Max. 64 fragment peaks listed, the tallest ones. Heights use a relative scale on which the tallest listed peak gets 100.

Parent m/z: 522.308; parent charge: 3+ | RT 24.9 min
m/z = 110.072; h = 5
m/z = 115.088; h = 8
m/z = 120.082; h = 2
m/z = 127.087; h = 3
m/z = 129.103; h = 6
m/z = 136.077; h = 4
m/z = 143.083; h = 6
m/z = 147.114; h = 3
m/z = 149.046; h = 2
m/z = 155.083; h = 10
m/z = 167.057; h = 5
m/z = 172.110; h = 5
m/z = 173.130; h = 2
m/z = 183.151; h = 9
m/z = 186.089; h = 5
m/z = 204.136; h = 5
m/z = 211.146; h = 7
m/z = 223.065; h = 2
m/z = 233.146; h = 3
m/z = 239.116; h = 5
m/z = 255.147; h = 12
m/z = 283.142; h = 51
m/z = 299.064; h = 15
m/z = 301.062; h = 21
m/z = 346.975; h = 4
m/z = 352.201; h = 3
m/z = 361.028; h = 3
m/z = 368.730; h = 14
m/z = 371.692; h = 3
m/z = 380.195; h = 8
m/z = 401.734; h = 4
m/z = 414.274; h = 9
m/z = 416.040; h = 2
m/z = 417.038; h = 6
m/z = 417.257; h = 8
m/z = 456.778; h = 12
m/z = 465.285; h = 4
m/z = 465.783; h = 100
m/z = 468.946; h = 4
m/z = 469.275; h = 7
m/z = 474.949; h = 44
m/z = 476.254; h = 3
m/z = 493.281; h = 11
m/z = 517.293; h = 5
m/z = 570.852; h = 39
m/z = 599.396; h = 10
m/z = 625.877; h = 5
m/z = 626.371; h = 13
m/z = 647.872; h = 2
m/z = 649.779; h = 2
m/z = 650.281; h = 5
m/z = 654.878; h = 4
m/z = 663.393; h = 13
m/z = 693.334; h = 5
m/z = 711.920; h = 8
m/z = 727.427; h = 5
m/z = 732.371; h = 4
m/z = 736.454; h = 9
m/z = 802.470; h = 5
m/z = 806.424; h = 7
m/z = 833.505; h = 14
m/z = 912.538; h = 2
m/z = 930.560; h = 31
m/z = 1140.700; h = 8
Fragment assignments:
- imm H, 110.072
- a2, 115.088
- int. PG-CO, 127.087
- y1-H2O, 129.103
- b2, 143.083
- y1, 147.114
- int. PG, 155.083
- int. PL-CO, 183.151
- int. GQ, 186.089
- y2, 204.136
- int. PL, 211.146
- int. PGQ, 283.142
- y7 2+, 368.730
- int. PGQP, 380.195
- y4, 414.274
- y8 2+, 417.257
- y9 2+, 465.783
- y14 3+, 474.949
- int. PGQPL, 493.281
- int. PPHGK, 517.293
- y11 2+, 570.852
- y6, 599.396
- y12-NH3 2+, 626.371
- y13-NH3 2+, 654.878
- y13 2+, 663.393
- y14 2+, 711.920
- y7, 736.454
- y8, 833.505
- y9, 930.560
- y11, 1140.700
ID: AAPGQPLPPHGKPLGK, probability 99%
Modifications: none; Formula: C72H117N21O18; Matched intensity: 72%; Bond coverage: 10 of 15; Observed mass: 1563.902 Da; Order not fixed by the main ion series: G4-Q5, P6-L7, G11-K12, P13-L14

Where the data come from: In terms of species, the sample is from Homo sapiens. The digesting enzyme was trypsin. Peptides were fragmented with HCD.